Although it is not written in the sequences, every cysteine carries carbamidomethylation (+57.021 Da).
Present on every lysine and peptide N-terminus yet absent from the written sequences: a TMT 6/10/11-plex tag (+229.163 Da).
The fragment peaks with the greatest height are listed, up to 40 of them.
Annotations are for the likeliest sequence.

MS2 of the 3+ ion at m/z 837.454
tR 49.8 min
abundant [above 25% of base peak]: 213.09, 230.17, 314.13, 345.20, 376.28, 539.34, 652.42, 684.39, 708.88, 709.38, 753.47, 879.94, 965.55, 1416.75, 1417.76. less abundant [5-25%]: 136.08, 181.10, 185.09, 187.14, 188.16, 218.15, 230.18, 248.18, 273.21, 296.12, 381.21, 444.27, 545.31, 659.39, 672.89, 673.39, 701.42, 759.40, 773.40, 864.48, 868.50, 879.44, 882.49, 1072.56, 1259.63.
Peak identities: 136.08 immonium Y; 185.09 int. PD-CO; 213.09 int. PD; 230.17 whole tag; 296.12 int. PDT-H2O; 314.13 int. PDT; 345.20 b_1; 376.28 y_1; 444.27 b_2; 539.34 y_2; 545.31 b_3; 652.42 y_3; 684.39 b_4-NH3; 701.42 b_4; 708.88 b_11 2+; 709.38 b_11 2+ M+1; 753.47 y_4; 773.40 b_12 2+; 868.50 y_5; 879.44 b_14 2+; 882.49 b_6-NH3; 965.55 y_6; 1416.75 b_11; 1417.76 b_11 M+1
Top candidate: DVTRPTITTSDEPDTLYK - confident
Elemental formula: C104[13C]8H182N24[15N]2O38
Calculated monoisotopic mass: 2509.3317 Da
Matched intensity: 82%
Backbone bonds with an ion: 11 of 17
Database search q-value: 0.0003

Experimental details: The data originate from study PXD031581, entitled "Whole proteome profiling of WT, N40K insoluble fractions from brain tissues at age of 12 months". Sample: Mus musculus. Sample conditions: run type: fraction series; material: hippocampus; time: 12 months of age; extract: RIPA-insoluble fraction (8 M urea, 2% SDS); tmt mix: wild type and N40K transgenic; fraction: 34. The sample was digested using trypsin. Run on Q Exactive HF, fragmented with HCD.